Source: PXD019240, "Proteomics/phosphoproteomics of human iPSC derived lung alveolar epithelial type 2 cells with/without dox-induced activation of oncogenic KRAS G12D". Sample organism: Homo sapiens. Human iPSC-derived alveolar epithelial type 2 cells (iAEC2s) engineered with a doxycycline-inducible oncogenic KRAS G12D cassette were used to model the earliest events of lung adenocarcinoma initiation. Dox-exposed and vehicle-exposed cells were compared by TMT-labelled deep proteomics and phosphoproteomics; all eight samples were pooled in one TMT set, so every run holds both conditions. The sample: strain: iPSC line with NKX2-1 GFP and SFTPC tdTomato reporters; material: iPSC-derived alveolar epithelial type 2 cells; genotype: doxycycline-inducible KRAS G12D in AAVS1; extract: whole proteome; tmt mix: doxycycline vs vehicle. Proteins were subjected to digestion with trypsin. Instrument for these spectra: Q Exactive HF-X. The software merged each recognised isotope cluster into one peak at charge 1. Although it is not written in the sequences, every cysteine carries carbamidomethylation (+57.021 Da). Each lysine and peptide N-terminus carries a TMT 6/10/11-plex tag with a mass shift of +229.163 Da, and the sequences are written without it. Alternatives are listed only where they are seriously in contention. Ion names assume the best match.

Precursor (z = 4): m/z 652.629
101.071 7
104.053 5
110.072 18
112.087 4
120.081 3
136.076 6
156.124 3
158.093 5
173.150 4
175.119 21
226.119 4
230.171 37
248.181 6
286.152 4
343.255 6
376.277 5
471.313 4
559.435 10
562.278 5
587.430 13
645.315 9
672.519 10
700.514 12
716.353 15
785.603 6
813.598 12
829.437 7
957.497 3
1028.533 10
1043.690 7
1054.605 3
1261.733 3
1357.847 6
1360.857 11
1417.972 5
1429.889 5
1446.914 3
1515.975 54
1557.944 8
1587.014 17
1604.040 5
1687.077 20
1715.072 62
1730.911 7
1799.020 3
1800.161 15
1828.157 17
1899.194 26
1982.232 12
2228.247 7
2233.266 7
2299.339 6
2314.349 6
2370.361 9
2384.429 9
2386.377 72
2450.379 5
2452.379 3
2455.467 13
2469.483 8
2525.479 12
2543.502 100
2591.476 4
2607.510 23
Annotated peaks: 175.119 = y1, 562.278 = y4, 587.430 = b1, 700.514 = b2, 813.598 = b3, 1043.690 = b5, 1515.975 = b7, 1587.014 = b8, 1715.072 = b9, 1828.157 = b10, 1899.194 = b11, 158.093 = y1-NH3, 286.152 = y2-NH3, 645.315 = y5-CH4SO, 716.353 = y6-CH4SO, 829.437 = y7-CH4SO, 957.497 = y8-CH4SO, 1028.533 = y9-CH4SO, 1730.911 = y13-CH4SO, 1982.232 = b12-CH4SO, 559.435 = a1, 672.519 = a2, 785.603 = a3, 1687.077 = a9, 1800.161 = a10, 2607.510 = prec, 101.071 = imm Q, 104.053 = imm M, 112.087 = imm R-NH3, 230.171 = intact tag
Top hit: KLLTEKDAQIAM[Oxidation]MQQR
Conf.: 95%
Modified residues: oxidation on M12
Formula: C104[13C]12H202N27[15N]3O32S2
Calculated monoisotopic mass: 2606.4856 Da
Matched intensity: 55%
Protein's organism: Homo sapiens
Precursor neutral mass: 2606.487 Da
Stretches of unproven order: T4-E5, K6-D7, M13-Q15